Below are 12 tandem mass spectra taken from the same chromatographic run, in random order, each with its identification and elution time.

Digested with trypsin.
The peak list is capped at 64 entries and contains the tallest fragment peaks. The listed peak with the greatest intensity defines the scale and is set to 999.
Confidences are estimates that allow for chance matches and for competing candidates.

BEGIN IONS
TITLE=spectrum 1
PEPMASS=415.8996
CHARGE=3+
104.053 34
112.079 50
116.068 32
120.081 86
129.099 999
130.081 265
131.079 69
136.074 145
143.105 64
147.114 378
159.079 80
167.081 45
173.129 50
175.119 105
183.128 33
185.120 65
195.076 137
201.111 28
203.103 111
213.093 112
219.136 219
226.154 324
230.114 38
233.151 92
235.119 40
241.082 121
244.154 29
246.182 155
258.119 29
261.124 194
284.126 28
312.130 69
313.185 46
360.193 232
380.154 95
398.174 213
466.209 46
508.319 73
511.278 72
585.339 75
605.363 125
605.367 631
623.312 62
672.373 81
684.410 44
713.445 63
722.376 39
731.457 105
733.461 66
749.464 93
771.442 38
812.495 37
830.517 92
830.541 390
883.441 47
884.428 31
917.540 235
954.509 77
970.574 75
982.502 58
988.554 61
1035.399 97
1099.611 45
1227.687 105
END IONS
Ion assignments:
147.114 y1
246.182 y2
173.129 y3(2+)
508.319 y4
605.367 y5
733.461 y6
830.517 y7
917.540 y8
970.574 y9-H2O
1099.611 y10-H2O
241.082 b2-NH3
398.174 b4-H2O
623.312 b6-H2O
883.441 b8-H2O
884.428 b8-NH3
982.502 b9-H2O
230.114 a2
313.185 SPK internal
360.193 PYV internal
585.339 PKPYV internal
684.410 PKPYVV internal
136.074 imm Y
Possible sequences:
1. QEASPKPYVVK [confident, 99%]
RT: 6.1 min

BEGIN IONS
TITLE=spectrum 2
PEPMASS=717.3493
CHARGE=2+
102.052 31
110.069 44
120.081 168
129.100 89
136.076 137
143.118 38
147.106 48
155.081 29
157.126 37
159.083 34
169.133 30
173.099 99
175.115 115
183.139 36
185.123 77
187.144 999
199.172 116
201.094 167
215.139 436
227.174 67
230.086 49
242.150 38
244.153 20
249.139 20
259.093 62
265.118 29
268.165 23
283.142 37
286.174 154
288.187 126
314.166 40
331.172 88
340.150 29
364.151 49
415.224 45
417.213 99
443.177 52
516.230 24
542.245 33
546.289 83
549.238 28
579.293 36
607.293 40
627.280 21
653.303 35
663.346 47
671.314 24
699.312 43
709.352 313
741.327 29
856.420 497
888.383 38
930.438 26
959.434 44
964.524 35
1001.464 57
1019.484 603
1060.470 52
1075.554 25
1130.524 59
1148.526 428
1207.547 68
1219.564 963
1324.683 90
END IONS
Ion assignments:
546.289 y4
709.352 y5
856.420 y6
1019.484 y7
1148.526 y8
1219.564 y9
215.139 b2
286.174 b3
1130.524 y8-H2O
268.165 b3-H2O
187.144 a2
259.093 EE internal
364.151 AEY internal
120.081 imm F
136.076 imm Y
Possible sequences:
1. TLAEYFYEELR [confident, 99%]
RT: 57.9 min

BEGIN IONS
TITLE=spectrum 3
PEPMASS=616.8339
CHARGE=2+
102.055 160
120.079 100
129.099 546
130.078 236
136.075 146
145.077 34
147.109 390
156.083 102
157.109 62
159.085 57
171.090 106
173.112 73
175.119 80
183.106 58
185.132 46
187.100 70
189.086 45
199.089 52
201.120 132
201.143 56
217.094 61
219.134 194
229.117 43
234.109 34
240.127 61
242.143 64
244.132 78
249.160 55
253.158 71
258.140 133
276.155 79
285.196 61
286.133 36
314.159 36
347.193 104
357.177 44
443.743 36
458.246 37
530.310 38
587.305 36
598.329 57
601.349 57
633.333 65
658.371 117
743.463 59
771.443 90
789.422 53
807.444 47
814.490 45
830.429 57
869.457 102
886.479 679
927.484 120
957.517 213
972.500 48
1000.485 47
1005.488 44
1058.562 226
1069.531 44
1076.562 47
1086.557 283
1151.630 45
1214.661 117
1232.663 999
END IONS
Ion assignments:
276.155 y2
347.193 y3
1076.562 y10
530.310 b4
601.349 b5
658.371 b6
886.479 b8
443.743 b8(2+)
957.517 b9
1086.557 b10
1058.562 y10-H2O
869.457 b8-NH3
1069.531 b10-NH3
1232.663 precursor
357.177 AGLD internal
102.055 imm E
136.075 imm Y
Possible sequences:
1. RPYIAGLDAEK [confident, 99%]
RT: 11.9 min

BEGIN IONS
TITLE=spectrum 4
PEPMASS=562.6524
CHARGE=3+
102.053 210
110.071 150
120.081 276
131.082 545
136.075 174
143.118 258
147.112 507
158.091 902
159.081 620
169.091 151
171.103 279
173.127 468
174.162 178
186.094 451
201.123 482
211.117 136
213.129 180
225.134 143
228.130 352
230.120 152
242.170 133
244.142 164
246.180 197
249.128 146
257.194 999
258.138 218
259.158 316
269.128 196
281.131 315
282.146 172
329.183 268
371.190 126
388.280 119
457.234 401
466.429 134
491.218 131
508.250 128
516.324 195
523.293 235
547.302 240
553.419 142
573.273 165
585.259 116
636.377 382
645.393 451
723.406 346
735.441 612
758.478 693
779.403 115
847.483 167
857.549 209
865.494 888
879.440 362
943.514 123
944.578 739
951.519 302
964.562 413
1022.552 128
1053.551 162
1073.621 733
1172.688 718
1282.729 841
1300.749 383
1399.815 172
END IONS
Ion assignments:
147.112 y1
645.393 y5
758.478 y6
857.549 y7
944.578 y8
1073.621 y9
1172.688 y10
1300.749 y11
1399.815 y12
1282.729 y11-H2O
269.128 b3-H2O
158.091 a2
329.183 TVQ internal
371.190 IEQ internal
Possible sequences:
1. NATVQVESVIEQLKK [confident, 99%]
RT: 43.9 min

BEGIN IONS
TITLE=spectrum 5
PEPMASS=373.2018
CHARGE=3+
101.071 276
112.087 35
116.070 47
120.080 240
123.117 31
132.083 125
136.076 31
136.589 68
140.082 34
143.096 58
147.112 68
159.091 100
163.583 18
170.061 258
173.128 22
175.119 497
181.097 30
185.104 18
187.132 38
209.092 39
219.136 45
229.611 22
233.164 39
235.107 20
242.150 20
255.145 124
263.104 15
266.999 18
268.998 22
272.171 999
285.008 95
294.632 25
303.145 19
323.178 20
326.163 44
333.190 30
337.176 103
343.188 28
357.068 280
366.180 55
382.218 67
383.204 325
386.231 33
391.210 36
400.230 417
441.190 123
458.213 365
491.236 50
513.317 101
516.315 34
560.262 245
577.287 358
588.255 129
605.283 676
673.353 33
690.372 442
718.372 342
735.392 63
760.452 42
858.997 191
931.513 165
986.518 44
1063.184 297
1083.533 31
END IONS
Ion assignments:
175.119 y1
272.171 y2
136.589 y2(2+)
400.230 y3
513.317 y4
931.513 y7
343.188 b2
458.213 b3
229.611 b3(2+)
605.283 b4
303.145 b4(2+)
718.372 b5
255.145 y2-NH3
382.218 y3-H2O
383.204 y3-NH3
326.163 b2-NH3
163.583 b2-NH3(2+)
441.190 b3-NH3
588.255 b4-NH3
294.632 b4-NH3(2+)
577.287 a4
690.372 a5
235.107 DF-CO internal
242.150 LQ internal
263.104 DF internal
101.071 imm Q
112.087 imm R-NH3
120.080 imm F
159.091 imm W
Possible sequences:
1. WRDFLQPR [confident, 99%]
RT: 24.7 min

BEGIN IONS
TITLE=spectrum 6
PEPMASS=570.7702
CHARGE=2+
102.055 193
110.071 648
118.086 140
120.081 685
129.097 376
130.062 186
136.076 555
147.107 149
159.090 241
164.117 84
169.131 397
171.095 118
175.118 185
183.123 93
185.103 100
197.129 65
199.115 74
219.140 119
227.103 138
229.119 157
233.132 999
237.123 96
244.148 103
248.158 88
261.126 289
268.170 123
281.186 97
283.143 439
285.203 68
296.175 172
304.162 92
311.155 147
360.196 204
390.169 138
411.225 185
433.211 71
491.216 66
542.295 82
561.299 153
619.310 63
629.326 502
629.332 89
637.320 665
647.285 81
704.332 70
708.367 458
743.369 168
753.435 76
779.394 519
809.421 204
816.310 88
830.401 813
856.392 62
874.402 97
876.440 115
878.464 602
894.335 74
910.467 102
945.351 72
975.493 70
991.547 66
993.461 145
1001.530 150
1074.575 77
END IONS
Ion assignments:
175.118 y1
304.162 y2
629.326 y5
743.369 y6
830.401 y7
993.461 y8
283.143 a2
102.055 imm E
120.081 imm F
136.076 imm Y
Possible sequences:
1. FYSNPVEER [confident, 99%]
RT: 11.0 min

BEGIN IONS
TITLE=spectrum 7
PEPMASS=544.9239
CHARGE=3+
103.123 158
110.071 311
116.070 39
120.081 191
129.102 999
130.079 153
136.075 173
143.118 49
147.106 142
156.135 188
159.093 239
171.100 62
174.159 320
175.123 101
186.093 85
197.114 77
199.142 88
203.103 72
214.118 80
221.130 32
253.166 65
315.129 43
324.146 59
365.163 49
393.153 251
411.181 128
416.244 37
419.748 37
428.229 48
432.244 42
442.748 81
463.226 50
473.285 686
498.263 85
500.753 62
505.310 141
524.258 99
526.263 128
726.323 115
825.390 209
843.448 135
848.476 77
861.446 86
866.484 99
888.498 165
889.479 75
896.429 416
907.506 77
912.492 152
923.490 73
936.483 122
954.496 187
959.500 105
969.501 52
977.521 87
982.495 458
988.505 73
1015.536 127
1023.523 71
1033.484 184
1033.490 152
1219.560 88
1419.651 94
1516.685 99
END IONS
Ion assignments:
524.258 y3
726.323 y5
825.390 y6
896.429 y7
1033.484 y8
1219.560 y9
1419.651 y11
214.118 b2
1516.685 y12-NH3
315.129 NAE internal
110.071 imm H
136.075 imm Y
159.093 imm W
Possible sequences:
1. VNAEWHAVSDYWR [confident, 99%]
RT: 35.7 min

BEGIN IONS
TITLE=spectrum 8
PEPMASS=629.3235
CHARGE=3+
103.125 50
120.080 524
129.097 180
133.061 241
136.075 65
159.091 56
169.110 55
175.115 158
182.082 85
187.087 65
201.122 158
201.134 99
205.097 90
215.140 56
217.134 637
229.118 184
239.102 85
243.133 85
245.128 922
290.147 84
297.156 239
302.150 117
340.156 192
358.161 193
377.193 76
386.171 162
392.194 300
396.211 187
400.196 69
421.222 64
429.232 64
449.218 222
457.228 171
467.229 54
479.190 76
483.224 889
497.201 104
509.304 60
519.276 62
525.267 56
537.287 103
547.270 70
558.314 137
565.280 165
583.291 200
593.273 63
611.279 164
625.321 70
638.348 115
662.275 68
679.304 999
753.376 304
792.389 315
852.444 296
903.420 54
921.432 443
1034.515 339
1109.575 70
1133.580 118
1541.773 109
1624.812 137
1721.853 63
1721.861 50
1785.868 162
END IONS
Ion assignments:
290.147 y2
679.304 y5
340.156 y5(2+)
792.389 y6
921.432 y7
1034.515 y8
1133.580 y9
229.118 b2
358.161 b3
457.228 b4
625.321 b6
753.376 b7
852.444 b8
662.275 y5-NH3
903.420 y7-H2O
201.122 a2
429.232 a4
297.156 PAQ internal
509.304 PAQVL internal
638.348 PAQVLE internal
136.075 imm Y
Possible sequences:
1. VEEVPAQVLELPYEDR [confident, 99%]
RT: 52.3 min

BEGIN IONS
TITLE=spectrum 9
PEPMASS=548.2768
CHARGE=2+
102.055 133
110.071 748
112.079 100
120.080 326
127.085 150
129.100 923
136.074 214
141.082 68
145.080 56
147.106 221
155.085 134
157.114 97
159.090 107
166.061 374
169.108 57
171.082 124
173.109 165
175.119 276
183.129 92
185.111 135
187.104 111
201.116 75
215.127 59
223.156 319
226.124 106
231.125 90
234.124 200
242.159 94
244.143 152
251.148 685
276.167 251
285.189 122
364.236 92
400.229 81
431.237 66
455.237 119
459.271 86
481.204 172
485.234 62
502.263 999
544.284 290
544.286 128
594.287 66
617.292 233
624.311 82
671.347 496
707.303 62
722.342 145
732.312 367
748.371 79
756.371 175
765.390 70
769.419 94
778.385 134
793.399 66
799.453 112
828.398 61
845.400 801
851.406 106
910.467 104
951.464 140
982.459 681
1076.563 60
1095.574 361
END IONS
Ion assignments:
175.119 y1
276.167 y2
502.263 y4
617.292 y5
732.312 y6
845.400 y7
982.459 y8
251.148 b2
364.236 b3
594.287 b5
485.234 y4-NH3
231.125 b4-H2O(2+)
223.156 a2
481.204 HLDD internal
102.055 imm E
110.071 imm H
Possible sequences:
1. IHLDDPETR [confident, 99%]
RT: 7.0 min

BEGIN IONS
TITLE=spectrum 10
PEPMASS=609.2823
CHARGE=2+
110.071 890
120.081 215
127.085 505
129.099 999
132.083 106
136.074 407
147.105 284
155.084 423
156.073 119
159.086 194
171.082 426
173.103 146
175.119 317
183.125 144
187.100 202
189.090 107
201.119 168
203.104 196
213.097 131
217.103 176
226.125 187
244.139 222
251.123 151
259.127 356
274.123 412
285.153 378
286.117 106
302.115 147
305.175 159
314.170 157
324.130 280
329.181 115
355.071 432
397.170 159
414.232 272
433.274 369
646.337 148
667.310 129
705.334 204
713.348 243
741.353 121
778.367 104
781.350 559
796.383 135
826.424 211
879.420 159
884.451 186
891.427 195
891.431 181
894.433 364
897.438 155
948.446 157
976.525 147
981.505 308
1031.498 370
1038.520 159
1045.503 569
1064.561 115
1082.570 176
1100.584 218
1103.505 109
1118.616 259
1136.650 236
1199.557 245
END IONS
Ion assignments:
175.119 y1
667.310 y5
781.350 y6
894.433 y7
1031.498 y8
324.130 b3
110.071 imm H
120.081 imm F
Possible sequences:
1. GEHINFTEDR [confident, 99%]
RT: 7.3 min

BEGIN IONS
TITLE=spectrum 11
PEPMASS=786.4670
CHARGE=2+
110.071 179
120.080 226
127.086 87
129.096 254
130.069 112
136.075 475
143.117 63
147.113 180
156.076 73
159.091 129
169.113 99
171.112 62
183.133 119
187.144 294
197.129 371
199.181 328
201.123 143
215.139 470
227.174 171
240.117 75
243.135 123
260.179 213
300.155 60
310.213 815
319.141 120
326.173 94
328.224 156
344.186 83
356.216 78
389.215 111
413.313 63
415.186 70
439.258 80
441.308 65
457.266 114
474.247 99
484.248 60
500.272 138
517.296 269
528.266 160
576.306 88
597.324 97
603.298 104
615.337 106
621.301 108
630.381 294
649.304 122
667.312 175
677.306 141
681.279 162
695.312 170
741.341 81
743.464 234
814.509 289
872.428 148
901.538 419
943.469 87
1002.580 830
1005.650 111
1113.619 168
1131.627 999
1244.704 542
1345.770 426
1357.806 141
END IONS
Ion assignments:
147.113 y1
517.296 y4
630.381 y5
743.464 y6
814.509 y7
901.538 y8
1002.580 y9
1131.627 y10
1244.704 y11
1357.806 y12
215.139 b2
328.224 b3
441.308 b4
500.272 y4-NH3
1113.619 y10-H2O
197.129 b2-H2O
310.213 b3-H2O
187.144 a2
413.313 a4
199.181 LL-CO internal
227.174 LL internal
243.135 LE internal
356.216 LLE internal
457.266 TLLE internal
Possible sequences:
1. LTLLETSALIQELK [confident, 99%]
RT: 70.0 min

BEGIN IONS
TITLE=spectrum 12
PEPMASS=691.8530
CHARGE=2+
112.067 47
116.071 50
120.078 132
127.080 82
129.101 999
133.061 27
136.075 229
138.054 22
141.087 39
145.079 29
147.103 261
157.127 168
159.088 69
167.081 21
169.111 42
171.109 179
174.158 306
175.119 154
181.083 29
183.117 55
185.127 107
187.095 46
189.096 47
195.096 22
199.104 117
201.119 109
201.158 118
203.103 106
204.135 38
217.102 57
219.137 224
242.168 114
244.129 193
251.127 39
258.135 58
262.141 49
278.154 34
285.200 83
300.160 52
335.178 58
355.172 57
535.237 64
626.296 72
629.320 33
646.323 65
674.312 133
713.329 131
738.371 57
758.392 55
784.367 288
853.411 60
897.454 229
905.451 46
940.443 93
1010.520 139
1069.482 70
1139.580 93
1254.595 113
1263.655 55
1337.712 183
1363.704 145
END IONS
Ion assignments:
278.154 y2
335.178 y3
626.296 y5
713.329 y6
784.367 y7
897.454 y8
1010.520 y9
1139.580 y10
1254.595 y11
244.129 b2
136.075 imm Y
Possible sequences:
1. KDELIASYQGMK [confident, 99%]
RT: 15.4 min